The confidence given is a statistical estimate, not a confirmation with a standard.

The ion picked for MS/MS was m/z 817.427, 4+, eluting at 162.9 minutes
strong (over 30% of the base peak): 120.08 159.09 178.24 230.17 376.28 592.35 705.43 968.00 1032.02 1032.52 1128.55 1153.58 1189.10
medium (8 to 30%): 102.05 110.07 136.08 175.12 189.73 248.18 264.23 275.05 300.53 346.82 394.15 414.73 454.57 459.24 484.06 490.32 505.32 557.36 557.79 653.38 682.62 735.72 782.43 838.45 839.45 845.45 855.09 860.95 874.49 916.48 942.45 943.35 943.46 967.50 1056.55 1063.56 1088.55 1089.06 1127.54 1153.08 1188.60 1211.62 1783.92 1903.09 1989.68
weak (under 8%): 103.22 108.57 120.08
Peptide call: [TMT6plex]-LGESQTLQQFSRDVDEIEAWISEK[TMT6plex] - 90%
Modified residues: a TMT 6/10/11-plex tag on the N-terminus and a TMT 6/10/11-plex tag on K24 | Share of listed intensity explained: 54% | Cleavages seen: 10 of 23 | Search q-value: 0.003 | Protein's organism: Felis catus | Precursor neutral mass: 3265.679 Da
Marked peaks:
mz,ion
1032.52,b16++ isotope
592.35,y3
120.08,immonium F
1189.10,b19++ isotope
1032.02,b16++
159.09,immonium W
1153.58,b18++ isotope
230.17,intact tag
705.43,y4
376.28,y1
1188.60,b19++
1153.08,b18++
1211.62,y18++
967.50,b15++
505.32,y2
1088.55,b17++
874.49,y5-NH3
102.05,immonium E

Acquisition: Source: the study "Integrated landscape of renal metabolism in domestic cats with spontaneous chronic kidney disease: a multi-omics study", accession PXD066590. The sample is from Felis catus. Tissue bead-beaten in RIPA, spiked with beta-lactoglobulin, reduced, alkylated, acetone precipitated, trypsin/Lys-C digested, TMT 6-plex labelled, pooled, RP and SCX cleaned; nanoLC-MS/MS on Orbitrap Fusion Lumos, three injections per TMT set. Sample conditions: material: kidney medulla. The enzyme used for digestion was trypsin. What were the spectra measured on? Orbitrap Fusion Lumos.